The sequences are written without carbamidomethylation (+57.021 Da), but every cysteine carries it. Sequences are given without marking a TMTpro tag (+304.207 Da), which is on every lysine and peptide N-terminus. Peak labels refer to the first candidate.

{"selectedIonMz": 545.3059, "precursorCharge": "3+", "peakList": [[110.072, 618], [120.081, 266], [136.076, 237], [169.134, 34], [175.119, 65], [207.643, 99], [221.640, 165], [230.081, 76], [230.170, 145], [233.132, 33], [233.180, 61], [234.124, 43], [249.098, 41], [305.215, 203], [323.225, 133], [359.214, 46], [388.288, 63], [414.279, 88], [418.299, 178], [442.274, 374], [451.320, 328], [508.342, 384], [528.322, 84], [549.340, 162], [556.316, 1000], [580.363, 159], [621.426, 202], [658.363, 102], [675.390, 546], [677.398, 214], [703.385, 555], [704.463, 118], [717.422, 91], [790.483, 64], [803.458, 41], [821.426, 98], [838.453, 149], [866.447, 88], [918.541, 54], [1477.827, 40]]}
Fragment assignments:
- 451.32: y1+ +K
- 508.34: y2+ +G
- 621.43: y3+ +L
- 442.27: b1+ +H
- 221.64: b1++
- 556.32: b2+ +N
- 703.39: b3+ +F
- 866.45: b4+ +Y
- 704.46: y4-CH4SO+
- 414.28: a1+
- 528.32: a2+
- 675.39: a3+
- 838.45: a4+
- 110.07: Imm-H
- 120.08: Imm-F
- 136.08: Imm-Y
- 305.22: tag ion
Peptide call: HNFYM[Oxidation]LGK
Estimated probability: 99%
Other contenders: none
Monoisotopic mass: 1632.8943 Da; Intensity explained: 73%; Bond coverage: 7 of 7; Protein's organism: Python bivittatus; Observed mass: 1632.896 Da

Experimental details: The biological material was derived from Python bivittatus. Proteolytic enzyme: trypsin. Instrument used: Q Exactive HF-X. Fragment m/z values are singly charged equivalents where a charge could be assigned, and as recorded otherwise.